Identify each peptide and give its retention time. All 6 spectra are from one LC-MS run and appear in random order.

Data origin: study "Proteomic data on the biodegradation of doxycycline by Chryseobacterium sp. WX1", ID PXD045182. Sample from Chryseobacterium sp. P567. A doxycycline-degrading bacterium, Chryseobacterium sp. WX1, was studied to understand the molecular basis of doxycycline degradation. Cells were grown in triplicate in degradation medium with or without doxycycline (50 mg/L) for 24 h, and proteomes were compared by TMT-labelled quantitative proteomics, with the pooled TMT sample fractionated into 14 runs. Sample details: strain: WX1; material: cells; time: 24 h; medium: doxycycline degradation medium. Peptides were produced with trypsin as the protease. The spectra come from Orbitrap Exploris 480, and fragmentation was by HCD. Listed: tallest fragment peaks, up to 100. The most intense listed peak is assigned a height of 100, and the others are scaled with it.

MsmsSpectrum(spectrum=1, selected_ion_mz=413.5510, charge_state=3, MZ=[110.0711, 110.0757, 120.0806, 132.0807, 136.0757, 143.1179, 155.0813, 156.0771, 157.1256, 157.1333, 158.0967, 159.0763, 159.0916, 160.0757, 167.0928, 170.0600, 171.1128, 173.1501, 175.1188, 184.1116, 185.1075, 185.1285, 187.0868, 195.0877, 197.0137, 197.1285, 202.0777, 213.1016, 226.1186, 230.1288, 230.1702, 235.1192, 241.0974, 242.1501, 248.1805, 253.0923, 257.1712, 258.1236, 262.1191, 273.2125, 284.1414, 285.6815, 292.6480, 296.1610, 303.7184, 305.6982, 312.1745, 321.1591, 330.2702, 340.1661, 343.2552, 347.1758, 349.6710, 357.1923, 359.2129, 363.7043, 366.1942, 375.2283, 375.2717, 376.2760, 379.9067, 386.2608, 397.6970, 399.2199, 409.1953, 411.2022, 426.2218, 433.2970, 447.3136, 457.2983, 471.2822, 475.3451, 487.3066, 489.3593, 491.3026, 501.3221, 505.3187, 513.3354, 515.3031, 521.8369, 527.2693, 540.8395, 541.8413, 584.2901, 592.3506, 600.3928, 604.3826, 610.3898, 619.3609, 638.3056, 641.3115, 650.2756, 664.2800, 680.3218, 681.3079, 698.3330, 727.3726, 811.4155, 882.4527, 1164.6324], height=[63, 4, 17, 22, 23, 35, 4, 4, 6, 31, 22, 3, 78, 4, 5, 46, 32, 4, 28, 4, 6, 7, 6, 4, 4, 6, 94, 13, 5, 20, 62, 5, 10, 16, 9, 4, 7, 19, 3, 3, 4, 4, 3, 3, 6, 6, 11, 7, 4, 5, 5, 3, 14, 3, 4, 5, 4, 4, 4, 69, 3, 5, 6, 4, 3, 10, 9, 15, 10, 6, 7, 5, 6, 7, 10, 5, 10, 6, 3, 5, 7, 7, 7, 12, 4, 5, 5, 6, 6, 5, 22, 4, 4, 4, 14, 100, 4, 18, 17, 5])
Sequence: WAVAIGGGTNHR
P(correct): 99%
Peak identities:
110.0711,imm H
159.0916,imm W
175.1188,y1
230.1288,a2
242.1501,int(AVA)
258.1236,b2
292.6480,y5^2
312.1745,y2
321.1591,y6^2
349.6710,y7^2
357.1923,b3
397.6970,y8-17^2
409.1953,y3-17
426.2218,y3
527.2693,y4
584.2901,y5
641.3115,y6
680.3218,y7-18
681.3079,y7-17
698.3330,y7
811.4155,y8
882.4527,y9
tR = 19.7 min

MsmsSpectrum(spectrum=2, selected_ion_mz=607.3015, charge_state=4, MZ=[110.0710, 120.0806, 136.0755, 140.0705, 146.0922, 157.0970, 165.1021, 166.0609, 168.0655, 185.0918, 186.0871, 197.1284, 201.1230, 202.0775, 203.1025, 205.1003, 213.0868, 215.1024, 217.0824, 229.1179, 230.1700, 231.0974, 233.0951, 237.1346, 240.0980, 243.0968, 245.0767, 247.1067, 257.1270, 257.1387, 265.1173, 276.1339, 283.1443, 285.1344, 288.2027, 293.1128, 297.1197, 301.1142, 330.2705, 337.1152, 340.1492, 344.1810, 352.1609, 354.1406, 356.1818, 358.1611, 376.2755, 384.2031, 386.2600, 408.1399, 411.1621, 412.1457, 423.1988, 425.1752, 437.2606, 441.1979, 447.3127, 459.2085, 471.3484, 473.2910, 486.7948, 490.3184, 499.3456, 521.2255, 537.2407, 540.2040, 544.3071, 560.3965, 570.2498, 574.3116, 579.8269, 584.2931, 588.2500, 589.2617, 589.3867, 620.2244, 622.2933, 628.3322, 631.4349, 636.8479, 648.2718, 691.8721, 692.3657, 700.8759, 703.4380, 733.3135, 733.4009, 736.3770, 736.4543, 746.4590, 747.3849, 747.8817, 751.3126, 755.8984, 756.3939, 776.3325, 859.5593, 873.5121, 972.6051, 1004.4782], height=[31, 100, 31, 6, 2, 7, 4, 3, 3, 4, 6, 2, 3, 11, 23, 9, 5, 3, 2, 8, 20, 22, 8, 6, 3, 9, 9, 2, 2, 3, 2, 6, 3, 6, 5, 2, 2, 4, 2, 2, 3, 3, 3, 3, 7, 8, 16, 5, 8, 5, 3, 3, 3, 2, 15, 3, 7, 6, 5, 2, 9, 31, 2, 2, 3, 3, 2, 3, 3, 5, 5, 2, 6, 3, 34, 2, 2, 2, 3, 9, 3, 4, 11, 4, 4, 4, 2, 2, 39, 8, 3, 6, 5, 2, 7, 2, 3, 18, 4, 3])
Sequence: TELDEYFQQNADVHFVNK[TMT6plex]
P(correct): 99%
Peak identities:
110.0710,imm H
120.0806,imm F
136.0755,imm Y
186.0871,int(NA)
201.1230,int(LD-28)
203.1025,a2
213.0868,b2-18
215.1024,int(DV)
217.0824,int(DE-28)
229.1179,int(LD)
230.1700,tag ion
231.0974,b2
237.1346,int(VH)
245.0767,int(DE)
257.1387,int(HF-28)
265.1173,int(EY-28)
276.1339,int(FQ)
285.1344,int(HF)
293.1128,int(EY)
301.1142,int(NAD)
340.1492,int(ELD-18)
344.1810,b3
352.1609,int(DVH)
358.1611,int(ELD)
376.2755,y1
384.2031,int(VHF)
408.1399,int(DEY)
423.1988,int(ADVH)
437.2606,y5^2
441.1979,b4-18
459.2085,b4
473.2910,y2-17
486.7948,y6^2
490.3184,y2
521.2255,int(LDEY)
544.3071,y7^2
579.8269,y8^2
588.2500,b5
589.3867,y3
628.3322,y9-17^2
636.8479,y9^2
691.8721,y10-18^2
692.3657,y10-17^2
700.8759,y10^2
736.4543,y4
751.3126,b6
755.8984,y11-18^2
756.3939,y11-17^2
873.5121,y5
tR = 34.1 min

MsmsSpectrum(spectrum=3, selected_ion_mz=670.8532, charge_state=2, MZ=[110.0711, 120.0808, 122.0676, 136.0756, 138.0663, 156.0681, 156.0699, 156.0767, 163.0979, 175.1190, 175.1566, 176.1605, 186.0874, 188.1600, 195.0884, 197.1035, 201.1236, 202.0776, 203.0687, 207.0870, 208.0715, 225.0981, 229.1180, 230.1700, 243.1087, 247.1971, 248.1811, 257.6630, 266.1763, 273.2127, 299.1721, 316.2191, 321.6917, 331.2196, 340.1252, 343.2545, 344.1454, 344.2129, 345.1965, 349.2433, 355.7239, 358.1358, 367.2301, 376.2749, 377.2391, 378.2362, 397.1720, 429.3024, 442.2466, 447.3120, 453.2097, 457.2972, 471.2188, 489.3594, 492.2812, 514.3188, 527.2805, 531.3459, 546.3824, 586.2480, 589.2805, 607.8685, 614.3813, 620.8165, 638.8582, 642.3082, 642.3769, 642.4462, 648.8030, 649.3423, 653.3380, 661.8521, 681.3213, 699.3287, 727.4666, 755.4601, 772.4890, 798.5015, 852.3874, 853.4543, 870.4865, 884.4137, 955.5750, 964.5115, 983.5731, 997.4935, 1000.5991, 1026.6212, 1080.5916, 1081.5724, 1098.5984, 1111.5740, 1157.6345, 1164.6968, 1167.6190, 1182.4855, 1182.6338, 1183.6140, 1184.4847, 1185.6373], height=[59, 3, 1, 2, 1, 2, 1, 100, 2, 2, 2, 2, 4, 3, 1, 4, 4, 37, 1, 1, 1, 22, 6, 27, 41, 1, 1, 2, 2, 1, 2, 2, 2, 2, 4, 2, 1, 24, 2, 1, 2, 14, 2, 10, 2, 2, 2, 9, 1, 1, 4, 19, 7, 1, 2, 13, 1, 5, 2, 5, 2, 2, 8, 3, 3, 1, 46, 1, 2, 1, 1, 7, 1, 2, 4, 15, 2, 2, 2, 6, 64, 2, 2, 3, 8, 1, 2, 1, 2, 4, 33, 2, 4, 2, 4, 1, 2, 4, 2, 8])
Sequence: [TMT6plex]-NIGQIDIDSH
P(correct): 99%
Peak identities:
110.0711,imm H
138.0663,y1-18
156.0767,y1
186.0874,int(GQ)
201.1236,int(ID-28)
225.0981,y2-18
229.1180,int(ID)
230.1700,tag ion
243.1087,y2
299.1721,int(IGQ)
316.2191,a1
340.1252,y3-18
344.1454,int(DID)
344.2129,b1
358.1358,y3
429.3024,a2
453.2097,y4-18
457.2972,b2
471.2188,y4
514.3188,b3
586.2480,y5
614.3813,a4
642.3769,b4
661.8521,parent-18^2
681.3213,y6-18
699.3287,y6
727.4666,a5
755.4601,b5
853.4543,b6-17
870.4865,b6
884.4137,y8
955.5750,a7
983.5731,b7
997.4935,y9
1080.5916,b8-18
1081.5724,b8-17
1098.5984,b8
1157.6345,a9
1167.6190,b9-18
1185.6373,b9
tR = 27.0 min

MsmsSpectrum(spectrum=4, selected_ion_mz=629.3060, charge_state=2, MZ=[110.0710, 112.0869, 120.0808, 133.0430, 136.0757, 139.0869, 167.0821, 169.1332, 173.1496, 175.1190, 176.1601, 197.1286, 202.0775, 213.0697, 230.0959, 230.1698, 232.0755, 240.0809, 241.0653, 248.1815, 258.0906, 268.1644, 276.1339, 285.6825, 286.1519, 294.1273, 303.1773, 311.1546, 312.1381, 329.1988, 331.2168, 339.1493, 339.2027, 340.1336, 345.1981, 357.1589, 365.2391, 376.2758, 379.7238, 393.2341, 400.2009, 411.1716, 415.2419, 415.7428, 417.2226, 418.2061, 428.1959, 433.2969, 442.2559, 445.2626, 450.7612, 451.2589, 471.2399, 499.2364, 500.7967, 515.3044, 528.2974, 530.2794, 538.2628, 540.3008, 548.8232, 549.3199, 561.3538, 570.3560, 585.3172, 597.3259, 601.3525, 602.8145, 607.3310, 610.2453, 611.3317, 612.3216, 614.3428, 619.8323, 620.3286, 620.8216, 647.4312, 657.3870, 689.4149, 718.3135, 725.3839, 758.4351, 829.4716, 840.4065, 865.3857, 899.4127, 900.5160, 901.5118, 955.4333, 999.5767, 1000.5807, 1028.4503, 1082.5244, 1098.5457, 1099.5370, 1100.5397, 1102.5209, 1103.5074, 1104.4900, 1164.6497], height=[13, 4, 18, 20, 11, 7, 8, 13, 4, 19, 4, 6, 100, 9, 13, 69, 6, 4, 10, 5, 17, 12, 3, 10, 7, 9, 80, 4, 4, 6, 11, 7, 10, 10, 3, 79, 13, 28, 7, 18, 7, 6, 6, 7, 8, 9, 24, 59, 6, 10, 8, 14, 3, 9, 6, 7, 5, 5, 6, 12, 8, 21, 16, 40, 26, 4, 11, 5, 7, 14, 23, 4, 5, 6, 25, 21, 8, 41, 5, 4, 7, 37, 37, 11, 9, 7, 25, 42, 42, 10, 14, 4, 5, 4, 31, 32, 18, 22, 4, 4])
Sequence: [TMT6plex]-YFGQDN[Deamidated]QR
P(correct): 99%
Peak identities:
112.0869,imm R-17
120.0808,imm F
136.0757,imm Y
175.1190,y1
230.1698,tag ion
286.1519,y2-17
303.1773,y2
365.2391,a1
393.2341,b1
418.2061,y3
540.3008,b2
597.3259,b3
718.3135,y6
725.3839,b4
840.4065,b5
865.3857,y7
955.4333,b6
tR = 18.9 min

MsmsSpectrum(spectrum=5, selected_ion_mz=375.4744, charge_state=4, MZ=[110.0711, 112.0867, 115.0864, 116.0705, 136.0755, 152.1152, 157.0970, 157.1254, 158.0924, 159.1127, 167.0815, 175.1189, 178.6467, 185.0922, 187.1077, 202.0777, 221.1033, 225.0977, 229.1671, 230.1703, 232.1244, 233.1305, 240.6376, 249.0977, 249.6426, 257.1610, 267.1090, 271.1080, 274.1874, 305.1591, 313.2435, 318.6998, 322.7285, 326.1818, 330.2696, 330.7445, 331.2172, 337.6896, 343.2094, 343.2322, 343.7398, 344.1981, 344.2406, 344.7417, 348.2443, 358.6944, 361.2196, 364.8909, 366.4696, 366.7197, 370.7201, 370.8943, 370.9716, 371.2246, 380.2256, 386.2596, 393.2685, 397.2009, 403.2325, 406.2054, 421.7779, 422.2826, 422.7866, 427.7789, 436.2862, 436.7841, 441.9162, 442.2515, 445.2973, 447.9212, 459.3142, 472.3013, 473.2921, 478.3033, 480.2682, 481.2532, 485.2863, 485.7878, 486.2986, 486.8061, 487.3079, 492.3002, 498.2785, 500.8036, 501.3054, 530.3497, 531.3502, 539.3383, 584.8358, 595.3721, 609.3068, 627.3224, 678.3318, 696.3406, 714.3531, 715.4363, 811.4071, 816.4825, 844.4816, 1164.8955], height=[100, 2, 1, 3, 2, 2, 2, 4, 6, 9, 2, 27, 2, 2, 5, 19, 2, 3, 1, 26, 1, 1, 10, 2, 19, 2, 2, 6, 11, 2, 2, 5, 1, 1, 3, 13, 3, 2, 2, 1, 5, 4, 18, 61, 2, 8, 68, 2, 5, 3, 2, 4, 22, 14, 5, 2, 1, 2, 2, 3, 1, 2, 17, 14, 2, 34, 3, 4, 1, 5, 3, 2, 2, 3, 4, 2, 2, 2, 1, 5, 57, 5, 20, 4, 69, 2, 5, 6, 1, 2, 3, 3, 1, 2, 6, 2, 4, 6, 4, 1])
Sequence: [TMT6plex]-TK[TMT6plex]PSQ[Deamidated]HSVR
P(correct): 99%
Peak identities:
110.0711,imm H
112.0867,imm R-17
157.0970,int(PS-28)
158.0924,y1-17
159.1127,int(SV-28)
167.0815,int(PS-18)
175.1189,y1
185.0922,int(PS)
187.1077,int(SV)
225.0977,int(HS)
230.1703,tag ion
240.6376,y4-18^2
249.6426,y4^2
257.1610,y2-17
267.1090,int(Q[Deamidated]H)
274.1874,y2
305.1591,y5-18^2
331.2172,b1
343.2094,y3-18
344.7417,b2^2
361.2196,y3
370.9716,parent-18^4
371.2246,parent-18^4 isotope
380.2256,b6^3
393.2685,b3^2
397.2009,y7-18^2
406.2054,y7^2
427.7789,b4-18^2
436.7841,b4^2
480.2682,y4-18
481.2532,y4-17
492.3002,b5-18^2
498.2785,y4
501.3054,b5^2
584.8358,y8^2
609.3068,y5-18
627.3224,y5
696.3406,y6-18
714.3531,y6
811.4071,y7
tR = 10.0 min

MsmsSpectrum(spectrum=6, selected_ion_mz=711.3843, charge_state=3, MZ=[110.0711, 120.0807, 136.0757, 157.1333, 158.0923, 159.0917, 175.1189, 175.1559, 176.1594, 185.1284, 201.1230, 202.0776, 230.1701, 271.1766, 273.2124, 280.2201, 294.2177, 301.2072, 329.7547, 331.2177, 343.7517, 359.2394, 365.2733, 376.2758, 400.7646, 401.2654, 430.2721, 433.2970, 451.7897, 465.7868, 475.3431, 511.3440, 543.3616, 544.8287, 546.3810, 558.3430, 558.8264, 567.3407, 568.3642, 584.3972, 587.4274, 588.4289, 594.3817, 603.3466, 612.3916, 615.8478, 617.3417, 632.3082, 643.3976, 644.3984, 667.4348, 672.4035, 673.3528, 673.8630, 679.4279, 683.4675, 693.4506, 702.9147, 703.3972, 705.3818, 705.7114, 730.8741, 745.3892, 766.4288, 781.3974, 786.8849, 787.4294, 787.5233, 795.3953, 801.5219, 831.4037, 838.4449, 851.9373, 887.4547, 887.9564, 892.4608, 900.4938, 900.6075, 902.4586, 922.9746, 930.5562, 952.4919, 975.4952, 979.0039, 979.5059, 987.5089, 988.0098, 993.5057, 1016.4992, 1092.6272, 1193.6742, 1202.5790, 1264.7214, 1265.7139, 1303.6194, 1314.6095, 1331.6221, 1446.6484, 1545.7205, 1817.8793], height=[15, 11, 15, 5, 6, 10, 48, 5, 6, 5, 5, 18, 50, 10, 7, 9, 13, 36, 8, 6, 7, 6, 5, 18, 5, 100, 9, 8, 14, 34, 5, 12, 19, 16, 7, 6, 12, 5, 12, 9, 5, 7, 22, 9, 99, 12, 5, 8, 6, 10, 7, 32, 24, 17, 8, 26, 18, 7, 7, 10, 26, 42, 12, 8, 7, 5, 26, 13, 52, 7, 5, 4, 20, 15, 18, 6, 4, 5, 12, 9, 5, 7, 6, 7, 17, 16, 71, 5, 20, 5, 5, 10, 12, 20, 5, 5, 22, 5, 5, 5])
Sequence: [TMT6plex]-K[TMT6plex]VN[Deamidated]EWNDDELAAIR
P(correct): 99%
Peak identities:
157.1333,int(LA-28)
158.0923,y1-17
159.0917,imm W
175.1189,y1
185.1284,int(LA)
230.1701,tag ion
271.1766,y2-17
294.2177,b1^2
343.7517,b2^2
359.2394,y3
401.2654,b3^2
430.2721,y4
465.7868,b4^2
543.3616,y5
558.8264,b5^2
587.4274,b1
615.8478,b6^2
672.4035,y6
705.3818,parent-18^3
705.7114,parent-17^3
730.8741,b8^2
786.8849,b9-17^2
787.4294,y7
795.3953,b9^2
801.5219,b3
851.9373,b10^2
887.4547,b11^2
887.9564,b11^2 isotope
902.4586,y8
922.9746,b12^2
1016.4992,y9
1202.5790,y10
1331.6221,y11
1446.6484,y12
1545.7205,y13
tR = 32.1 min